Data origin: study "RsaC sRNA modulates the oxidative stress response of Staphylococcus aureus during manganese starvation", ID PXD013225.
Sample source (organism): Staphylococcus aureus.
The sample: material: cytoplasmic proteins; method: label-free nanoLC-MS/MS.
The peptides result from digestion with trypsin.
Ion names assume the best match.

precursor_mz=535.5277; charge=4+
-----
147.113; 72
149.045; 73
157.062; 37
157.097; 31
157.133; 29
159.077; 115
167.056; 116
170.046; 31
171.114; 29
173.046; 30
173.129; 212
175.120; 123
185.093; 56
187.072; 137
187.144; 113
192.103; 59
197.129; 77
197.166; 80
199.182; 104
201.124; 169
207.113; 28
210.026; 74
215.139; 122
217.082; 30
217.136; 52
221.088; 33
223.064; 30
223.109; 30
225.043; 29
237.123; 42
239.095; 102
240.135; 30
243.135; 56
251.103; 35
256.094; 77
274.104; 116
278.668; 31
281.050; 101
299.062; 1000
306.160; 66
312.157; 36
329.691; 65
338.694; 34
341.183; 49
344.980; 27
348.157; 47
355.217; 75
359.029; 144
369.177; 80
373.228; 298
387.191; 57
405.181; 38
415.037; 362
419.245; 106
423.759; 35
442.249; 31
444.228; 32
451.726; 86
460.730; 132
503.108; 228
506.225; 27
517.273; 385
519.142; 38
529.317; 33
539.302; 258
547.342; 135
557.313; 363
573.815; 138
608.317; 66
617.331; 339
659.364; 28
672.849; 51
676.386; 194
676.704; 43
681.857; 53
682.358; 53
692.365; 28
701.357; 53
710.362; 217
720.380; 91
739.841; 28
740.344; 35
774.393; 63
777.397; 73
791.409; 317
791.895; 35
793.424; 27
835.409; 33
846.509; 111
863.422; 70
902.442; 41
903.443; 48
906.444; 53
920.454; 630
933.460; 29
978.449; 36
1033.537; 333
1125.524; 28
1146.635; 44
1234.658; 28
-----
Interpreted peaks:
y1: 175.120
y2: 306.160
y3: 419.245
y4: 547.342
y5: 676.386
y5++: 338.694
y6: 791.409
y7: 920.454
y7++: 460.730
y8: 1033.537
y8++: 517.273
y9: 1146.635
y9++: 573.815
y10++: 617.331
y11++: 681.857
y12++: 710.362
y13++: 791.895
y14++: 835.409
b3: 373.228
b5: 557.313
b6: 720.380
b7: 777.397
b8: 906.444
y5-NH3: 659.364
y5-H2O++: 329.691
y6-NH3: 774.393
y7-H2O: 902.442
y7-H2O++: 451.726
y10-H2O++: 608.317
y11-H2O++: 672.849
y12-H2O++: 701.357
b3-H2O: 355.217
b5-H2O: 539.302
a5: 529.317
int(PS-CO): 157.097
int(GE-CO): 159.077
int(SL-CO): 173.129
int(PS): 185.093
int(GE): 187.072
int(SL): 201.124
int(IE-CO): 215.139
int(ES): 217.082
int(SY-CO): 223.109
int(IE): 243.135
int(SY): 251.103
int(GES-H2O): 256.094
int(GES): 274.104
int(PSY): 348.157
int(GESL): 387.191
int(PSYG): 405.181
y11++ isotope: 682.358
Match: KMIPSYGESLIEDEKLMR
Chance of being right: 0.99
PTMs: none
Formula: C93H155N23O30S2
Explained intensity: 62%
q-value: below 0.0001
Protein: Probable malate:quinone oxidoreductase 2 (mqo2, P65424)
Protein's organism: Staphylococcus aureus
Precursor neutral mass: 2138.082 Da